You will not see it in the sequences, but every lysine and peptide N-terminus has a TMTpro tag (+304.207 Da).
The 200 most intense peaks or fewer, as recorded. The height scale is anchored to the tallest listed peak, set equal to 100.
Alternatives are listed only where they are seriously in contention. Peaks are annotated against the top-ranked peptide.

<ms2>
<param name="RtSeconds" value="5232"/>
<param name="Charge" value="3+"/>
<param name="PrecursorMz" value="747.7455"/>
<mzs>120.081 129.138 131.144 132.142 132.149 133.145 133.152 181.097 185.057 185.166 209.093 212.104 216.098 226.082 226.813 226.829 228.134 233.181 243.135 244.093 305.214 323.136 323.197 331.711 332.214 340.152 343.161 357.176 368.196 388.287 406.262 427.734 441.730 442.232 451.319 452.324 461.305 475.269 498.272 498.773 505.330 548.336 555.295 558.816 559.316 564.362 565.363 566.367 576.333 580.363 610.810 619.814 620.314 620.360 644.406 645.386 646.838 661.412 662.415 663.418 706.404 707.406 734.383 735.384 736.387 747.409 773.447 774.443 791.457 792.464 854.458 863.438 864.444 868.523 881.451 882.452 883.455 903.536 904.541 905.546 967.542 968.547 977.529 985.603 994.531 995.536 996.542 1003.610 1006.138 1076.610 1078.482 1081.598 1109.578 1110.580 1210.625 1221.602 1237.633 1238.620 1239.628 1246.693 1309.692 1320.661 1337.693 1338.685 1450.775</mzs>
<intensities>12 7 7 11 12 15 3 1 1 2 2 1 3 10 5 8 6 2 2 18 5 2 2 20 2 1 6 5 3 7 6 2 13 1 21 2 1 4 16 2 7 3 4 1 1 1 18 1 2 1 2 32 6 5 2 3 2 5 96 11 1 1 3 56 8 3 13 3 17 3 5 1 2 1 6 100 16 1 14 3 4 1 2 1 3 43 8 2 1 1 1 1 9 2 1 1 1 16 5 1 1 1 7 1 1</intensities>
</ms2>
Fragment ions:
ion	m/z
y1+ +K	451.319
y2+ +N	565.363
y3+ +P	662.415
y3++	331.711
y4+ +E	791.457
y5+ +I	904.541
y6+ +V	1003.610
y8+ +NE	1246.693
b1+ +T	406.262
b2+ +V	505.330
b3+ +D	620.360
b4+ +D	735.384
b5+ +F	882.452
b6+ +I	995.536
b7+ +N	1109.578
b8+ +E	1238.620
b9+ +V	1337.693
b10+ +I	1450.775
y2-NH3+	548.336
y3-H2O+	644.406
y3-NH3+	645.386
y3-NH3++	323.197
y4-H2O+	773.447
y6-H2O+	985.603
b5-H2O+	864.444
b6-H2O+	977.529
b8-NH3+	1221.602
b9-NH3+	1320.661
a5+	854.458
a6+	967.542
a8+	1210.625
a9+	1309.692
int(PN)	212.104
int(NE-CO)	216.098
int(NE-H2O)	226.082
int(IN)	228.134
int(IE)	243.135
int(NE)	244.093
int(NEV)	343.161
int(INE)	357.176
imm. F	120.081
intact tag	305.214
tag reporter	129.138
tag reporter	131.144
tag reporter	132.142
tag reporter	132.149
tag reporter	133.145
tag reporter	133.152
y3++ isotope	332.214
y1+ isotope	452.324
y2+ isotope	566.367
y3+ isotope	663.418
b4+ isotope	736.387
y4-H2O+ isotope	774.443
y4+ isotope	792.464
b5+ isotope	883.455
y5+ isotope	905.546
a6+ isotope	968.547
b6+ isotope	996.542
b7+ isotope	1110.580
b8+ isotope	1239.628
b9+ isotope	1338.685
Likeliest peptide: TVDDFINEVIEPNK (secure, 99%)
PTMs: only the fixed ones; Formula: C88[13C]14H163N19[15N]4O32; Calculated mass: 2240.2186 Da; Mass error: -1.7 ppm; Explained intensity: 81%; Bond coverage: 13 of 13; Neutral mass: 2240.215 Da; Order not fixed by the main ion series: none

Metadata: Protease for the digest: trypsin. The mass spectrometer used for acquisition was Orbitrap Fusion Lumos.